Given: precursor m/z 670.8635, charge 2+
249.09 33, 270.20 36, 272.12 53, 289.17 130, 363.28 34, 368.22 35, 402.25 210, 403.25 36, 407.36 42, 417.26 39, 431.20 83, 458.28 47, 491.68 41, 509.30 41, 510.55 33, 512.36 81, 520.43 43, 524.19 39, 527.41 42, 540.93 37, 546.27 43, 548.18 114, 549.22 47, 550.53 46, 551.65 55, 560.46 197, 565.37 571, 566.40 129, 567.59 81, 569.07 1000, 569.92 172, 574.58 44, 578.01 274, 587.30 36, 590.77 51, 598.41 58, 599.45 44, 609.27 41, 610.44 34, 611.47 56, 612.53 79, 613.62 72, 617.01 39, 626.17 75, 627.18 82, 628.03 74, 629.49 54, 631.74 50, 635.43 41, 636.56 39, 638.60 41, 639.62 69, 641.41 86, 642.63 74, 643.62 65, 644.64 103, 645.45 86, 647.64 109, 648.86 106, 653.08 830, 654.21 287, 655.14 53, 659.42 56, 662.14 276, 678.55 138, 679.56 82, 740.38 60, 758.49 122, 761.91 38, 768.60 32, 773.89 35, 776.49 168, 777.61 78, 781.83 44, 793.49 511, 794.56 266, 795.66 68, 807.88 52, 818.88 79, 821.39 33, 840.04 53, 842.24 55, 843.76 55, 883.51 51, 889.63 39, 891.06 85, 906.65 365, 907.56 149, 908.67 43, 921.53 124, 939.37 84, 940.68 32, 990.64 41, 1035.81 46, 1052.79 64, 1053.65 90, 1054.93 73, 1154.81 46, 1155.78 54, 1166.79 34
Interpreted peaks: 289.17 y2 +NR | 402.25 y3 +I | 565.37 y4 +Y | 678.55 y5 +I | 793.49 y6 +D | 906.65 y7 +L | 1053.65 y8 +F | 1154.81 y9 +T | 578.01 y9^2 | 776.49 b7 | 939.37 b8 +Y | 1166.79 b10 +IN | 569.07 y9-H2O^2 | 270.20 b3-H2O | 417.26 b4-H2O | 758.49 b7-H2O | 921.53 b8-H2O | 407.36 a4 | 662.14 p-H2O^2 | 403.25 y3 M+1 | 566.40 y4 M+1 | 777.61 b7 M+1 | 794.56 y6 M+1 | 907.56 y7 M+1
Likeliest peptide: VSTFLDIYINR
How sure: confident
Next best: n/a
Modifications: none; Elemental formula: C62H97N15O18; Theoretical neutral mass: 1339.7136 Da; Mass error: -0.9 ppm; Explained intensity: 47%; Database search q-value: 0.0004; Source protein: Formate acetyltransferase (SAMN02745229_02783, A0A1M5ZWD1); Residues: 282-292; Species: Butyrivibrio fibrisolvens; Observed mass: 1339.712 Da

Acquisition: Digestion of the proteins employed trypsin. How were the ions fragmented? By CID. MS2 resolution: low (0.5 m/z tolerance).